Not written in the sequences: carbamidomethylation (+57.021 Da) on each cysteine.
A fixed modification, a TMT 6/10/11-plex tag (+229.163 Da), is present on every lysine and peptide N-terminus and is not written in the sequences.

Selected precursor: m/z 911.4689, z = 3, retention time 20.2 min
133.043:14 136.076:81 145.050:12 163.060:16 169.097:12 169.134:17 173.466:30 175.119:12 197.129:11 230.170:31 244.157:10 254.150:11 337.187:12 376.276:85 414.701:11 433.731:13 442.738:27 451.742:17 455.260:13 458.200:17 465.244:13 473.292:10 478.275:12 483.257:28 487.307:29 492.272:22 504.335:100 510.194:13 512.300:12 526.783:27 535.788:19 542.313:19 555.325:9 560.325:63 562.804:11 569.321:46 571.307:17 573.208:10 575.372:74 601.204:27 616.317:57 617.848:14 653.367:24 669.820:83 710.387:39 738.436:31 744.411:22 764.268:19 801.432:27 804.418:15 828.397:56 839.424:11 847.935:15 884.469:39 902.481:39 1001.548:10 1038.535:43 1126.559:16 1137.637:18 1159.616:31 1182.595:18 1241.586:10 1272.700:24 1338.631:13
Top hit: RPGQQLNNPANMGSPLPDGAGQQR
ID confidence: 98%
Modified residues: only the fixed ones | Calculated monoisotopic mass: 2731.3775 Da | Explained intensity: 25% | Cleavages seen: 11 of 23 | Source protein: LisH domain-containing protein (CTHT_0047260, G0S9V0) | Position in protein: 502-525 | Taxon: Chaetomium thermophilum | Precursor neutral mass: 2731.385 Da | Residues whose order the peaks leave open: R1-N7, P15-L16, P17-D18, G19-Q23
Identified fragments: y_1 175.119 | cleaved tag 230.170 | y_8 2+ 414.701 | b_7 2+ 512.300 | b_8 2+ 569.321 | y_6 616.317 | b_9 2+ 617.848 | b_10 2+ 653.367 | b_11 2+ 710.387 | b_13 2+ 804.418 | y_8 828.397 | b_14-NH3 2+ 839.424 | b_14 2+ 847.935 | y_10 1038.535 | b_8 1137.637 | y_12 1182.595

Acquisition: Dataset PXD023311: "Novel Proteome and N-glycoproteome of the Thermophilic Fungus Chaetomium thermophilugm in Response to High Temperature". Sampled organism(s): Thermochaetoides thermophila. The sample: strain: CGMCC 3.17990; material: mycelium; medium: CCM medium; time: 3 days growth; temperature: 30, 50 and 55 °C mixed in one TMT set; fraction: 3. The enzyme used for digestion was trypsin. Instrument used: Q Exactive Plus. Fragmentation used: HCD.